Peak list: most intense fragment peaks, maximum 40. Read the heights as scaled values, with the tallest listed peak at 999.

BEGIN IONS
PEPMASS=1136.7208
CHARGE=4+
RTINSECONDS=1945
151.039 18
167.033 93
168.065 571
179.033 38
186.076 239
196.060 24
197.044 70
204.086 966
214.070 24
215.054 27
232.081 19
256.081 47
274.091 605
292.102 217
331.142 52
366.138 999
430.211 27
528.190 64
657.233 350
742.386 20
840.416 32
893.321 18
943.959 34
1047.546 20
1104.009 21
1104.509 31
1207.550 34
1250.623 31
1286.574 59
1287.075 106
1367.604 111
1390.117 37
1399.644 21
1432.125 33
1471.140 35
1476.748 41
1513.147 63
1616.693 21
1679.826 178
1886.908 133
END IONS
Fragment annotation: none
Candidate peptides: no peptide assigned

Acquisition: Experimental condition: material: plasma. The proteins had been digested by trypsin. Peptides were fragmented with HCD.